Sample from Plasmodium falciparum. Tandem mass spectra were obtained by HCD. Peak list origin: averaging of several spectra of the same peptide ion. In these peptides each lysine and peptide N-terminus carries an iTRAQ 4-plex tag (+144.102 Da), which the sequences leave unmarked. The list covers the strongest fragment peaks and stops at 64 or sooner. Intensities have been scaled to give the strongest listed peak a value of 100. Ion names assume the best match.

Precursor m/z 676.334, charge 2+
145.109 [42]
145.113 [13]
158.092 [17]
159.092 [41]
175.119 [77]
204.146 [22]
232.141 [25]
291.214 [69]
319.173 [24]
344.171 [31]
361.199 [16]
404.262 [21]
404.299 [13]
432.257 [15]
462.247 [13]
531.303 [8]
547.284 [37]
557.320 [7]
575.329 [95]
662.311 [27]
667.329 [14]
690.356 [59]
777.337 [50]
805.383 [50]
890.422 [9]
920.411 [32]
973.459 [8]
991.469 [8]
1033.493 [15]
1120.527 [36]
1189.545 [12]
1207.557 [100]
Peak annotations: y4 (575.329) | y1 (175.119) | y5 (690.356) | b6 (777.337) | y6 (805.383) | cleaved tag (145.109) | imm(W) (159.092) | b4 (547.284) | y9 (1120.527) | y7 (920.411) | y2-17 (344.171) | b5 (662.311) | b1 (232.141) | b2 (319.173) | a1 (204.146) | a3 (404.262) | y1-17 (158.092) | y2 (361.199) | y8 (1033.493) | b3 (432.257) | precursor-18^2 (667.329) | y3 (462.247) | b7 (890.422) | b8-18 (973.459) | b8 (991.469) | y4-18 (557.320)
Possible peptides:
1) SSIDDDLTWR	99%
PTMs: only the fixed ones; Chemical formula: C55[13C]3H90N15[15N]O21; Theoretical neutral mass: 1350.6537 Da; Explained intensity: 79%